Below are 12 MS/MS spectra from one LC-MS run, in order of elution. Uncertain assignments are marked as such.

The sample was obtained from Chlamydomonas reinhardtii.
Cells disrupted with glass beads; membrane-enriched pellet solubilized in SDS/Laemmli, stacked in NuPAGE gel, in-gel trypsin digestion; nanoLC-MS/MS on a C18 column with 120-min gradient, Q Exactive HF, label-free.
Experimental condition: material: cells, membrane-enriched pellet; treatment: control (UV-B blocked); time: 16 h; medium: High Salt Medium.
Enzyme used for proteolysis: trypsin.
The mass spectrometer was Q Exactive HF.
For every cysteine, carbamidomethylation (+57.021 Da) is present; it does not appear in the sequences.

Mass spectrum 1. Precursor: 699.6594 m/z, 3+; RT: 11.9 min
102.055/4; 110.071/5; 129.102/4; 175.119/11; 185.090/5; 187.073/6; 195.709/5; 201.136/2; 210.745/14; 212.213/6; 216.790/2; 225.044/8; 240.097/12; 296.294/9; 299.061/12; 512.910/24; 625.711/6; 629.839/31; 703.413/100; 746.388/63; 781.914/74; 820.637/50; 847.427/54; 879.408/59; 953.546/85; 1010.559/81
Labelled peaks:
175.119,y1 +R
703.413,y7
953.546,y9 +HI
1010.559,y10 +G
746.388,y14 2+
781.914,y15 2+ +A
629.839,y12-NH3 2+
102.055,Imm-E
110.071,Imm-H
Putative peptide: M(ox)EEEASEQHGHITSVAVAR
Certainty: fairly high
Backbone bonds with an ion: 6 of 18

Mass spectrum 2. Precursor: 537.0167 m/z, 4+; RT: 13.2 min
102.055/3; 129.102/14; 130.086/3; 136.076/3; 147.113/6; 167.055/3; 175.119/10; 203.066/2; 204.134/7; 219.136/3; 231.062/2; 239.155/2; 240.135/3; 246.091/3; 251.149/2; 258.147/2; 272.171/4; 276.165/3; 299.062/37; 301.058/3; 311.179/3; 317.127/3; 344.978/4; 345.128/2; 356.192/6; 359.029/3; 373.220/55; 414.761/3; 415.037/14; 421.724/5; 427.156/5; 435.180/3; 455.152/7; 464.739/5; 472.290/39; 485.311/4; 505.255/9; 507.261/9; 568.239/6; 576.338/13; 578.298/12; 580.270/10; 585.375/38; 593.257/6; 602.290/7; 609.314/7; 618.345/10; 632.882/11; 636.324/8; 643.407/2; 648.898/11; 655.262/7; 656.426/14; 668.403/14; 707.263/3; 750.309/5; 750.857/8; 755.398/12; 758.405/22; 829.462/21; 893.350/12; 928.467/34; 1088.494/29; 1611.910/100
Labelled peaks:
147.113,y1 +K
507.261,y4 +TCV
578.298,y5 +A
928.467,y9
464.739,y9 2+
1088.494,y10 +C
580.270,y11 2+ +A
485.311,b5
758.405,b8 +SEG
129.102,y1-H2O
130.086,y1-NH3
102.055,Imm-E
Putative peptide: KAATLSEGVEACGGVHATCVK
Certainty: fairly high
Backbone bonds with an ion: 8 of 20
Likely also present: SDM(ox)KNDANELVPTR (3+, m/z 535.92): y1 175.119, b2 203.066, y2 276.165, y3 373.220, y4 472.290, y5 585.375, b6 707.263

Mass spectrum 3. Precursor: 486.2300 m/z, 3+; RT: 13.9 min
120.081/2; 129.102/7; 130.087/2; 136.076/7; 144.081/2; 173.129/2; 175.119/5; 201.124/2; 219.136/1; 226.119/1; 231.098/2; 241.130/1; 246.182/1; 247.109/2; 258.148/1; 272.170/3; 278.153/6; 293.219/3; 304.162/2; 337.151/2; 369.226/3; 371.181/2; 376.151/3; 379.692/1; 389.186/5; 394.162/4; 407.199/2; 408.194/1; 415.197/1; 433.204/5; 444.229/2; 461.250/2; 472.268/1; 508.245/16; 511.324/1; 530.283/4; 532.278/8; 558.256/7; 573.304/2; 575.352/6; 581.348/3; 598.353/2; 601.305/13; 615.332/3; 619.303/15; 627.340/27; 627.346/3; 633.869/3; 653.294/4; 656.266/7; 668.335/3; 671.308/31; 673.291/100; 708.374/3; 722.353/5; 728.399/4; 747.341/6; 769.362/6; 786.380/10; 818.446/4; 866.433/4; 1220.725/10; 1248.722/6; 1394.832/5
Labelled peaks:
278.153,y2 +MK
407.199,y3 +E
508.245,y4 +T
671.308,y5 +Y
444.229,b4
558.256,b5 +N
673.291,b6 +D
337.151,b6 2+
786.380,b7 +L
129.102,y1-H2O
130.087,y1-NH3
389.186,y3-H2O
653.294,y5-H2O
241.130,b2-NH3
656.266,b6-NH3
769.362,b7-NH3
231.098,TE internal
376.151,YTE-H2O internal
394.162,YTE internal
136.076,Imm-Y
Putative peptide: TREGNDLYTEMK
Certainty: high
Backbone bonds with an ion: 7 of 11

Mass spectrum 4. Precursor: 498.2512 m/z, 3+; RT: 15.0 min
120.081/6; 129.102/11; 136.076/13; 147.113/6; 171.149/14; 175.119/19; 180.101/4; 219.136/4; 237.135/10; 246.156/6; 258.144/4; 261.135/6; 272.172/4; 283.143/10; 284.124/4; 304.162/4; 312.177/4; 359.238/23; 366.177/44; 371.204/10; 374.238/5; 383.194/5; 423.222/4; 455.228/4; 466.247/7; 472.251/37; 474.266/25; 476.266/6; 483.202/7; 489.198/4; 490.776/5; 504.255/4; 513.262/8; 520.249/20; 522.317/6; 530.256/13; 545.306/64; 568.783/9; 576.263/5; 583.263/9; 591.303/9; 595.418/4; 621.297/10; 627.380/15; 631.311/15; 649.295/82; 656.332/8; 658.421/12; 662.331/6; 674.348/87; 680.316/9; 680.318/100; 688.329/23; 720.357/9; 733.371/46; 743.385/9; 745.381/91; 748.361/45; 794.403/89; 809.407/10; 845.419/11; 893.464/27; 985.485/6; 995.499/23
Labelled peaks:
175.119,y1 +R
246.156,y2 +A
359.238,y3 +L
474.266,y4 +D
545.306,y5 +A
674.348,y6 +E
745.381,y7 +A
237.135,b2 +VH
366.177,b3 +E
520.249,b5 +PG
649.295,b6 +E
748.361,b7 +V
656.332,y6-H2O
688.329,y13-H2O 2+
621.297,a6
284.124,EPG internal
383.194,PGEV internal
Putative peptide: VHEPGEVAEADLAR
Certainty: high
Backbone bonds with an ion: 11 of 13

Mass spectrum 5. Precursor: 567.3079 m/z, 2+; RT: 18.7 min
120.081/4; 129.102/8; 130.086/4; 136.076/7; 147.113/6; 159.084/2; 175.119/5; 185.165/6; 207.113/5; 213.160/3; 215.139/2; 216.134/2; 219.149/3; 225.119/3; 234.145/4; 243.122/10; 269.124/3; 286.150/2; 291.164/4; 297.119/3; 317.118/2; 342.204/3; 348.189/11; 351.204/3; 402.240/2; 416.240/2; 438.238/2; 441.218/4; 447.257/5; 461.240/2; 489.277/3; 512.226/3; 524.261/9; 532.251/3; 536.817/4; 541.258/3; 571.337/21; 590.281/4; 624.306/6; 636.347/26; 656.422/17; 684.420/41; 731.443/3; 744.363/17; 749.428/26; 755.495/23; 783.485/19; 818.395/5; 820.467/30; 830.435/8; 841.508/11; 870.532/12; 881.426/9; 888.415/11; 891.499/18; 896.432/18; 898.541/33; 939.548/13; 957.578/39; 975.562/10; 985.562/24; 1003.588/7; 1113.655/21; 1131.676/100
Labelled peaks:
175.119,y1 +R
402.240,y3 +VQ
636.347,y5 +AY
749.428,y6 +L
820.467,y7 +A
891.499,y8 +A
286.150,y2-NH3
297.119,b4-NH3
136.076,Imm-Y
Putative peptide: GNAAALAYVQR
Certainty: high
Backbone bonds with an ion: 6 of 10

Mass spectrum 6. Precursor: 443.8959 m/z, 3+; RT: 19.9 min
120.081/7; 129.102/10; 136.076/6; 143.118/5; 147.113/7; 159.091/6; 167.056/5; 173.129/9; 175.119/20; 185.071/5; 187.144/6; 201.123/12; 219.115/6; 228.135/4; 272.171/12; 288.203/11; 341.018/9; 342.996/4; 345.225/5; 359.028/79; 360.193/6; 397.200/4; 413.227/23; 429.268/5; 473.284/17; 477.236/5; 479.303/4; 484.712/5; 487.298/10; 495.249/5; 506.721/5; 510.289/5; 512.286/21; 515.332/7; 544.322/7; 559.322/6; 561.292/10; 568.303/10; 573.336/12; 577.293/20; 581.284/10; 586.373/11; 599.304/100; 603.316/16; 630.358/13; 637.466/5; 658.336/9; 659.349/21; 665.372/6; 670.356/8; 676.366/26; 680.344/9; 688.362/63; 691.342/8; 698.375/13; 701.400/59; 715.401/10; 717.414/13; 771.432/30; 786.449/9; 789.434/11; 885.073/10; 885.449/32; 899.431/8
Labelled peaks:
175.119,y1 +R
413.227,y3 +TH
599.304,y4 +W
698.375,y5 +V
899.431,y7 +NS
360.193,b3 +M(ox)VL
581.284,y4-H2O
477.236,y8-NH3 2+
219.115,a2
159.091,Imm-W
Putative peptide: M(ox)VLANSVWTHR
Certainty: high
Backbone bonds with an ion: 6 of 10

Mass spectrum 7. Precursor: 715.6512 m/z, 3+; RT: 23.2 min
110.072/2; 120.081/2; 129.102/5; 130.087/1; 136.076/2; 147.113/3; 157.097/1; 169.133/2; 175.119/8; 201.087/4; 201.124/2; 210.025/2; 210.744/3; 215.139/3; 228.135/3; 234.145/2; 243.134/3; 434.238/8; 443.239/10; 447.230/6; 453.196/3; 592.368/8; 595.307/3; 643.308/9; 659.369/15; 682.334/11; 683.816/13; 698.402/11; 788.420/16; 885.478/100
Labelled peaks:
175.119,y1 +R
788.420,y7
885.478,y8 +P
443.239,y8 2+
201.087,b2 +EA
434.238,y8-H2O 2+
215.139,LE-CO internal
243.134,LE internal
Putative peptide: EALEDDPECSNPETQALAR
Certainty: low

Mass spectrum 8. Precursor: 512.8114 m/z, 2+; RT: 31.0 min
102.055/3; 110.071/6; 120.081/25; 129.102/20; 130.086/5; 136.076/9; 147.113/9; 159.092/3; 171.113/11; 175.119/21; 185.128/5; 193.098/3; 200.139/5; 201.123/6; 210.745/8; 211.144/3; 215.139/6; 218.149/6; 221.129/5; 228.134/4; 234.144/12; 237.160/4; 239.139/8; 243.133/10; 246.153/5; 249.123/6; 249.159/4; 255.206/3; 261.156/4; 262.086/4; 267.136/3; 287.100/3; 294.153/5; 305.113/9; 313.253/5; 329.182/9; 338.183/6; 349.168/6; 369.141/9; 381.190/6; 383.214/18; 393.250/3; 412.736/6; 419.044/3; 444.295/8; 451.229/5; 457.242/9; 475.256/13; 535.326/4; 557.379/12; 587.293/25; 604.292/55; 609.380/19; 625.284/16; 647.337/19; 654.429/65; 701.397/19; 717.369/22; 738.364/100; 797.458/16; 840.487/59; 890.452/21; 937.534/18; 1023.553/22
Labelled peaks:
175.119,y1 +R
444.295,y4 +AVV
557.379,y5 +L
654.429,y6 +P
840.487,y8 +GE
185.128,b2 +AL
102.055,Imm-E
Putative peptide: ALGEPLAVVR
Certainty: high
Backbone bonds with an ion: 5 of 9

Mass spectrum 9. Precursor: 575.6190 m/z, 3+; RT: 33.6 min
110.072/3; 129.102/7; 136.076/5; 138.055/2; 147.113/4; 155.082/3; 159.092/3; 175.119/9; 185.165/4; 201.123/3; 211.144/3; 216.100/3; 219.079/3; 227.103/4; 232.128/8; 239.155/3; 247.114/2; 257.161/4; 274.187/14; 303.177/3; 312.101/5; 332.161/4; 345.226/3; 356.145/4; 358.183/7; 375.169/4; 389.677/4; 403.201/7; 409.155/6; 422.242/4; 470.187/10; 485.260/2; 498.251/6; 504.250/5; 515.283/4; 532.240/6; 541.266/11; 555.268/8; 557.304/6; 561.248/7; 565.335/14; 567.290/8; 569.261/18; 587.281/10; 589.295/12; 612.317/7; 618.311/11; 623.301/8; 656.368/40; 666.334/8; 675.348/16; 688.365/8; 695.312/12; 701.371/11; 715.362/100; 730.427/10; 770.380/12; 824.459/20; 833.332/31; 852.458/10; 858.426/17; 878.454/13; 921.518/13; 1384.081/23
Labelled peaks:
147.113,y1 +K
618.311,y5
715.362,y6 +P
358.183,y6 2+
219.079,b2 +AM(ox)
332.161,b3 +L
403.201,b4 +A
532.240,b5 +E
695.312,b6 +Y
129.102,y1-H2O
155.082,b2-CH4SO
504.250,a5
356.145,PEE internal
470.187,PEEN internal
136.076,Imm-Y
Putative peptide: AM(ox)LAEYTTIPEENVK
Certainty: high
Backbone bonds with an ion: 8 of 14

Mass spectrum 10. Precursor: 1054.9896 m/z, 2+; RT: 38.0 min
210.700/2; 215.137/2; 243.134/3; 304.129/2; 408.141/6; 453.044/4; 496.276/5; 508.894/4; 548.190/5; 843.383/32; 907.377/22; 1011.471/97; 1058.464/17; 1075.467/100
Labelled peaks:
907.377,y8
1075.467,y10 +PA
243.134,b2 +EI
843.383,y8-CH4SO
1011.471,y10-CH4SO
1058.464,y10-NH3
496.276,b5-H2O
215.137,a2
408.141,YED internal
Putative peptide: EIIGTYEDIPAPDM(ox)NTDAK
Certainty: low

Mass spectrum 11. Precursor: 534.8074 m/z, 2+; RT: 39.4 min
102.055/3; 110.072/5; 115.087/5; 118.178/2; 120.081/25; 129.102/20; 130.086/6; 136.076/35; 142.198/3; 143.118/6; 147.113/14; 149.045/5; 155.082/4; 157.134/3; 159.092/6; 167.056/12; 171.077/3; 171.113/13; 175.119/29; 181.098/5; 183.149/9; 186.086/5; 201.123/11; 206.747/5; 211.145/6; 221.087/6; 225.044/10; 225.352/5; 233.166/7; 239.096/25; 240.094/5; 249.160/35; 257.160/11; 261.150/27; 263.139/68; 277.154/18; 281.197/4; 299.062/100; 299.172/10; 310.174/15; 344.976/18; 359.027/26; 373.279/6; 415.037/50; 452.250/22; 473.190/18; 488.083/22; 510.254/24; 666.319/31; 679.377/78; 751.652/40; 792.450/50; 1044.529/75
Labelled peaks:
147.113,y1 +K
310.174,y2 +Y
452.250,y4 +AA
679.377,y6 +LN
277.154,b2 +LY
129.102,y1-H2O
130.086,y1-NH3
249.160,a2
299.172,LNA internal
136.076,Imm-Y
Putative peptide: LYILNAAYK
Certainty: high
Backbone bonds with an ion: 5 of 8

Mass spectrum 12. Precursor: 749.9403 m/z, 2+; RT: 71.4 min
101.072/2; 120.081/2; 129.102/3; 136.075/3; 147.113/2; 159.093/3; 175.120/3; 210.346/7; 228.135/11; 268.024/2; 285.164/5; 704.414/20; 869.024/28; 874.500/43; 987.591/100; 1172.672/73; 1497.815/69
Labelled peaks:
175.120,y1 +R
704.414,y6
874.500,y8 +GI
987.591,y9 +L
1172.672,y11 +GQ
228.135,b2 +VQ
101.072,Imm-Q
120.081,Imm-F
Putative peptide: VQVGQLGITPAFLR
Certainty: fairly high
Backbone bonds with an ion: 6 of 13